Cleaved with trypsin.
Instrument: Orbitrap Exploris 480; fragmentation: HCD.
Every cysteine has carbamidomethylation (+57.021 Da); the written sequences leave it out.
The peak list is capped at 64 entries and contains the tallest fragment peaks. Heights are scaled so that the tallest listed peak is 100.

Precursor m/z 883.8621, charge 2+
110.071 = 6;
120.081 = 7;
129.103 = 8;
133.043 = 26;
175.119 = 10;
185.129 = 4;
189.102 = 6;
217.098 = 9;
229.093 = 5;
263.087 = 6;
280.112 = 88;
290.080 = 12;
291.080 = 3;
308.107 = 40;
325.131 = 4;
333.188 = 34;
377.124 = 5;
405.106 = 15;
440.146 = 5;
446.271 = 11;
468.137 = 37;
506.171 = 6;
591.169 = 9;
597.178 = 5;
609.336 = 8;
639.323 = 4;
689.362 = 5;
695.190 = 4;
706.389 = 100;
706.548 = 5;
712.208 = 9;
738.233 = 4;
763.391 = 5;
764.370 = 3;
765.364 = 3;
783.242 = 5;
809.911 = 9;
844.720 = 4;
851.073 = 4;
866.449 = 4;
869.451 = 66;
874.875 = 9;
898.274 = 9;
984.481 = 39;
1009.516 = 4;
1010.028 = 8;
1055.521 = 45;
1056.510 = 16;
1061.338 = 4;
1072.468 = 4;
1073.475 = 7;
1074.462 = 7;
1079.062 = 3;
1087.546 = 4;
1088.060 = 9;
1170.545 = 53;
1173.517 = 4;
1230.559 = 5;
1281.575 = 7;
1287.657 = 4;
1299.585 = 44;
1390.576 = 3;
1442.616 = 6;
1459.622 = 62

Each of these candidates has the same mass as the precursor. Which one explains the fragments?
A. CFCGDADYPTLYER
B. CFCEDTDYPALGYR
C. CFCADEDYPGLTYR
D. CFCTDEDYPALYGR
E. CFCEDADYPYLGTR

Answer: E
Compare the matched b and y ions: 6 for A, 9 for B, 12 for C, 5 for D and 18 for E.

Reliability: 99%
Peak annotations:
175.119  y1
333.188  y3
446.271  y4
609.336  y5
706.389  y6
869.451  y7
984.481  y8
1055.521  y9
1170.545  y10
1299.585  y11
1459.622  y12
308.107  b2
468.137  b3
597.178  b4
712.208  b5
783.242  b6
898.274  b7
1061.338  b8
689.362  y6-NH3
1281.575  y11-H2O
133.043  a1
280.112  a2
440.146  a3
290.080  internal CE
405.106  internal CED
120.081  immonium F